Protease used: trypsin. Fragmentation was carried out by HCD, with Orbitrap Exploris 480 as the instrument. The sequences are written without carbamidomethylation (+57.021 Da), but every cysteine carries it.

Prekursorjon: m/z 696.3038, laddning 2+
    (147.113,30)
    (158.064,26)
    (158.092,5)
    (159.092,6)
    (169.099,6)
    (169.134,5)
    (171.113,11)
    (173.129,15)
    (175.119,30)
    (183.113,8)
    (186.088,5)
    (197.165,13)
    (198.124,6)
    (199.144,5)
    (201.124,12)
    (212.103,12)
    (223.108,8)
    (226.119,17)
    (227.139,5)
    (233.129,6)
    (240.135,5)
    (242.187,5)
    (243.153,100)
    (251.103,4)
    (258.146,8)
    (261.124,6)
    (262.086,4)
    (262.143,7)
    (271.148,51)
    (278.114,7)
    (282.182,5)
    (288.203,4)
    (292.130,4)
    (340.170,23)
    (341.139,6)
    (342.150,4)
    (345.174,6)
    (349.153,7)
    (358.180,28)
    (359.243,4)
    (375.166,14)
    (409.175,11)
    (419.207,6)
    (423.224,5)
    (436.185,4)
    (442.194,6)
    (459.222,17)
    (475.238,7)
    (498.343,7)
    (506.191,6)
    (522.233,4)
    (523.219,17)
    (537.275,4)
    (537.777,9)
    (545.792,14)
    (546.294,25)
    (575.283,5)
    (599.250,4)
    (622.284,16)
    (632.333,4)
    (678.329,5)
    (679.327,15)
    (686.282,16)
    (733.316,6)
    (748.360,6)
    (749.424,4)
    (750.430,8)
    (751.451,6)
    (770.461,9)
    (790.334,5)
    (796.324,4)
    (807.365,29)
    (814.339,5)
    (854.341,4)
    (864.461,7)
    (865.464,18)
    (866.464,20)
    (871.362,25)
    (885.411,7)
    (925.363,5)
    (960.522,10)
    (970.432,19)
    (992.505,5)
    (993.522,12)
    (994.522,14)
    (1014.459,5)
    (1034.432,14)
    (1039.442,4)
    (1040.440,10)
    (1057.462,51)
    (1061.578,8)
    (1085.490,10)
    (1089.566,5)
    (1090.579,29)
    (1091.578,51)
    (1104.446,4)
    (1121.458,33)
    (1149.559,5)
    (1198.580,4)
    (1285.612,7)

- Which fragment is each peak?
  y1 +K = 147.113, y2 +D = 262.143, y3 +M(+15.99) = 409.175, y4 +N = 523.219, y5 +Y = 686.282, y6 +Q = 814.339, y7 +G = 871.362, y7^2+ = 436.185, y8 +Y = 1034.432, y9 +S = 1121.458, b1 +(+26.02)-M = 158.064, b2 +L = 271.148, b3 +S = 358.180, y3-CH4SO = 345.174, y4-CH4SO = 459.222, y4-NH3 = 506.191, y5-CH4SO = 622.284, y6-H2O = 796.324, y7-CH4SO = 807.365, y7-NH3 = 854.341, y8-CH4SO = 970.432, y9-CH4SO = 1057.462, b3-H2O = 340.170, a2 = 243.153, int(YGQ) = 349.153

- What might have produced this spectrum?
  (+26.02)-MLSYGQYNM(+15.99)DK
Probability correct: 0.85

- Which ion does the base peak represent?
  mz=243.153; ion=a2; description=the first 2 residues (ML), charge 1+, minus CO

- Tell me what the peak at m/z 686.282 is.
  m/z 686.282 corresponds to y5, i.e. the last 5 residues (YNMDK), charge 1+.

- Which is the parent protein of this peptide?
  Sex-specific storage-protein 1 (SP1, P09179), residues 399 to 409 (not unique: other genes encoding it, 1).